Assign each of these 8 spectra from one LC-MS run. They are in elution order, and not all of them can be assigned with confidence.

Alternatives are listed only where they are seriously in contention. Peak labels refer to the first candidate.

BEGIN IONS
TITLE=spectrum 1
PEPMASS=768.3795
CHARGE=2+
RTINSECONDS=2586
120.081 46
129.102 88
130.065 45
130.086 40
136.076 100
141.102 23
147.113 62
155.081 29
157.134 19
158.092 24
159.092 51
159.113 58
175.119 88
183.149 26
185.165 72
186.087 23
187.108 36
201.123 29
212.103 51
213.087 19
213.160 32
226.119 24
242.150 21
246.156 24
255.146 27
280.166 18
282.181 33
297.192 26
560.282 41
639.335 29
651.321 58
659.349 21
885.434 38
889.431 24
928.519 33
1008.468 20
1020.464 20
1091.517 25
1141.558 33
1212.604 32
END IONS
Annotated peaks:
136.076: imm Y
175.119: y1+
651.321: y5+
885.434: b7+
639.335: y10++
158.092: y1-NH3+
1008.468: y8+
Proposed peptides: {"EELRLEDYQANR": "80%"}

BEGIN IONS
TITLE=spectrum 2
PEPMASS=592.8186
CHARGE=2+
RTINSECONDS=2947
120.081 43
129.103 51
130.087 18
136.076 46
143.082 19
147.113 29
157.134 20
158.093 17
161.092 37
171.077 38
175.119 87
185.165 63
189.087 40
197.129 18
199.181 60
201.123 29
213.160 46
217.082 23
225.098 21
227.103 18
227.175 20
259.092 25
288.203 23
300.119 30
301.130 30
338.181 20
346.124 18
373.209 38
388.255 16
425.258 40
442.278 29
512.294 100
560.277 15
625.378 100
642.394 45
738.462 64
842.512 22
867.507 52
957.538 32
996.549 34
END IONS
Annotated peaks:
625.378: y5+
512.294: y4+
175.119: y1+
738.462: y6+
199.181: internal-LL-CO
867.507: y7+
189.087: b2+
425.258: y3+
171.077: b2-H2O+
161.092: a2+
996.549: y8+
300.119: b3-H2O+
201.123: internal-LS
259.092: internal-EE
288.203: y2+
217.082: internal-SE
225.098: internal-SH
227.175: internal-LL
338.181: internal-LSH
346.124: internal-SEE
158.093: y1-NH3+
Proposed peptides: {"TSEELLSHLR": "99%"}
Chemical formula: C50H85N15O18

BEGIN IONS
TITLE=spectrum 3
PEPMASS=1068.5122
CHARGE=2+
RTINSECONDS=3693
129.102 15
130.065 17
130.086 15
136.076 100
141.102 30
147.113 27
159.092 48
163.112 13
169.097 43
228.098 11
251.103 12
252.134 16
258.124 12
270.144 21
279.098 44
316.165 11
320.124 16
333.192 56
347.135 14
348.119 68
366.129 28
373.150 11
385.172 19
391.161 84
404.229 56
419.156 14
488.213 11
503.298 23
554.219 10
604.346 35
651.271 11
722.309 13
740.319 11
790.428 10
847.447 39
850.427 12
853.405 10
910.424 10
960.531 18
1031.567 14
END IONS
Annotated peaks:
136.076: imm Y
348.119: b3-H2O+
404.229: y3+
333.192: y2+
159.092: imm W
279.098: b2+
169.097: internal-AP
847.447: y7+
604.346: y5+
141.102: internal-AP-CO
366.129: b3+
147.113: y1+
503.298: y4+
270.144: internal-PAT
960.531: y8+
252.134: internal-PAT-H2O
130.086: y1-NH3+
129.102: y1-H2O+
1031.567: y9+
419.156: b4-H2O+
850.427: y17++
258.124: internal-AW
251.103: a2+
316.165: y2-NH3+
790.428: y6+
Proposed peptides: {"YDSAPATD[Dehydrated]GSGTALGWTVAWK": "35%", "YDSAPATDGS[Dehydrated]GTALGWTVAWK": "20%", "YDSAPAT[Dehydrated]DGSGTALGWTVAWK": "15%", "YDSAPATDGSGT[Dehydrated]ALGWTVAWK": "15%"}

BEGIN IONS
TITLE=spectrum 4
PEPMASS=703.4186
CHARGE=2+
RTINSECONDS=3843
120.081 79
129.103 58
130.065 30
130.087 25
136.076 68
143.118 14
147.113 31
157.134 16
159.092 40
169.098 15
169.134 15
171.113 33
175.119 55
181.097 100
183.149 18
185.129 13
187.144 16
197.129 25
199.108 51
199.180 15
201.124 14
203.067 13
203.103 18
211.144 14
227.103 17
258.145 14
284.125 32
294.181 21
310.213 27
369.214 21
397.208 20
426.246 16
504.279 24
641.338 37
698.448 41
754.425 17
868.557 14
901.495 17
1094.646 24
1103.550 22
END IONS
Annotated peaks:
181.097: b2-H2O+
129.103: y1-H2O+
199.108: b2+
698.448: y6+
171.113: a2+
284.125: internal-PEG
147.113: y1+
310.213: internal-LPV
130.087: y1-NH3+
1094.646: y10+
294.181: b3-H2O+
397.208: internal-LPEG
258.145: y2-H2O+
868.557: y8+
Proposed peptides: {"PTLPEGLPVLLEK": "90%"}
Chemical formula: C66H112N14O19

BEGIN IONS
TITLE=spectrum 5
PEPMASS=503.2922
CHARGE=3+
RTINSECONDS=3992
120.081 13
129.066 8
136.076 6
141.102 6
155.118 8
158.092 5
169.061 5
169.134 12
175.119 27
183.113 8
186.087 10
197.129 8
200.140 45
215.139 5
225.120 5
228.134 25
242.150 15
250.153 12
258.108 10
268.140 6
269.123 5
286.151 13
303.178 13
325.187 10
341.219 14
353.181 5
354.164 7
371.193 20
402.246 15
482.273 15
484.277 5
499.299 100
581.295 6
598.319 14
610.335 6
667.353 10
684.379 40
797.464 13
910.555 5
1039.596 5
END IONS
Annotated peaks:
499.299: y4+
200.140: a2+
684.379: y6+
175.119: y1+
228.134: b2+
371.193: internal-LQE
242.150: internal-LQ
482.273: y4-NH3+
402.246: y3+
598.319: b5+
341.219: b3+
286.151: y2-NH3+
797.464: y7+
303.178: y2+
250.153: y4++
169.134: internal-PV-CO
667.353: y6-NH3+
258.108: internal-QE
186.087: internal-GQ
325.187: internal-QPV
197.129: internal-PV
581.295: b5-NH3+
610.335: y5-NH3+
353.181: internal-LQE-H2O
1039.596: y9+
158.092: y1-NH3+
910.555: y8+
484.277: internal-ILQE
Proposed peptides: {"NILQELLGQPVQR": "99%"}
Chemical formula: C66H114N20O20

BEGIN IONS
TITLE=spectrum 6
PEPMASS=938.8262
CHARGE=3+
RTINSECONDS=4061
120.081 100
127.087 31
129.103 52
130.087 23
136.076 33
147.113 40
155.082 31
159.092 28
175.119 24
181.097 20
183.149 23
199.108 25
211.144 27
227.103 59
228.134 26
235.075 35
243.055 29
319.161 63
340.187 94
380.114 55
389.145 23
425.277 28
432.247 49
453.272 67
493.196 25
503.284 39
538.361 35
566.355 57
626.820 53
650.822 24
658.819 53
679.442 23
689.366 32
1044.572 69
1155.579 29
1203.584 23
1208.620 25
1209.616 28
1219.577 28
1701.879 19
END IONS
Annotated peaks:
120.081: imm F
340.187: b3+
453.272: b4+
319.161: y3+
227.103: internal-PE
566.355: b5+
626.820: y12-CH4SO++
658.819: y12++
129.103: y1-H2O+
432.247: y4+
147.113: y1+
503.284: y5+
538.361: a5+
689.366: y6+
155.082: internal-GP
127.087: internal-GP-CO
1155.579: y11-CH4SO+
159.092: imm W
425.277: a4+
1219.577: y11+
211.144: b2+
199.108: internal-PE-CO
183.149: a2+
130.087: y1-NH3+
679.442: b6+
Proposed peptides: {"LPELLLKN[Deamidated]GIAFMGPPSQAM[Oxidation]WALGDK": "90%"}
Chemical formula: C129H204N30O36S2

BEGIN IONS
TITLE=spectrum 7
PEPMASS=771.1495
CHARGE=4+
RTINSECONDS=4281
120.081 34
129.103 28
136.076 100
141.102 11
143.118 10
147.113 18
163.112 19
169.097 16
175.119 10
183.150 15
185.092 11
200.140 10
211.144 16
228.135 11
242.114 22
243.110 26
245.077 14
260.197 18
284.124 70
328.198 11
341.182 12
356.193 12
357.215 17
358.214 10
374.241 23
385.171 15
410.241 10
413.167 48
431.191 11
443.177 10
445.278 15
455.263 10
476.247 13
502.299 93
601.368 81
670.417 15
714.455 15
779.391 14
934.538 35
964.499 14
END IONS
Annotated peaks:
136.076: imm Y
502.299: y5+
601.368: y6+
284.124: internal-PAD
413.167: internal-PADE
934.538: y9+
120.081: imm F
129.103: y1-H2O+
243.110: internal-GAN
374.241: y3+
260.197: y2+
147.113: y1+
357.215: b3+
169.097: internal-PA
211.144: internal-PL
670.417: b6+
445.278: y4+
183.150: internal-PL-CO
714.455: y7+
245.077: internal-DE
356.193: internal-GANL
185.092: internal-PS
141.102: internal-PA-CO
228.135: internal-NL
431.191: internal-FPAD
358.214: internal-PLF
200.140: internal-NL-CO
455.263: internal-PLFP
443.177: internal-PSEE
Proposed peptides: {"KLDVTIEPSEEPLFPADELYGIVGANLK plus an aluminium ion in place of three protons (+23.958 Da), site not determined": "40%"}

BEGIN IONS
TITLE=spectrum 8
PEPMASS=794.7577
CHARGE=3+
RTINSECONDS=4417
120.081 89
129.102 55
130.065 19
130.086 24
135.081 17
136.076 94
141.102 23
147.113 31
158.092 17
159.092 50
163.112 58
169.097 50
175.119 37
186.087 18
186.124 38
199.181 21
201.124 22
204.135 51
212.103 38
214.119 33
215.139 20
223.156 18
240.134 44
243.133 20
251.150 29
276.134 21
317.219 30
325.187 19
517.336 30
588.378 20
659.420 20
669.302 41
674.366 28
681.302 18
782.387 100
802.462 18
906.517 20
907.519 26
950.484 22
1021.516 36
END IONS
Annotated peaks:
782.387: b7+
120.081: imm F
129.102: y1-H2O+
204.135: y2+
169.097: internal-PA
240.134: internal-PAA
669.302: b6+
186.124: y2-H2O+
1021.516: b10+
214.119: internal-VN
147.113: y1+
317.219: y3+
517.336: y5+
251.150: b2+
130.086: y1-NH3+
141.102: internal-PA-CO
950.484: b9+
201.124: internal-SL
276.134: internal-FQ
588.378: y6+
223.156: a2+
802.462: y8+
186.087: internal-NA
158.092: internal-NA-CO
Proposed peptides: {"HLVM[Oxidation]GDIPAAVNAFQE[Methyl]AASLLGK": "90%"}
Chemical formula: C106H172N28O32S

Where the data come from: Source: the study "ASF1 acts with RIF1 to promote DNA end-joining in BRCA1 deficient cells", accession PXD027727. Material from Homo sapiens was analysed. Tandem affinity purification-mass spectrometry was used to find proteins bound to RIF1, a DNA end-joining factor acting downstream of 53BP1. SFB-tagged endogenous RIF1 (CRISPR knock-in) was purified from soluble and chromatin fractions of 293T cells. Reverse purifications used overexpressed SFB-tagged ASF1A or ASF1B. Sample details: strain: HEK293T; material: cells; genotype: overexpression of SFB-tagged ASF1A; treatment: bait: SFB-ASF1A; extract: tandem affinity purification. Digestion: trypsin. The peptide ions were fragmented by HCD; the mass spectrometer was Q Exactive HF.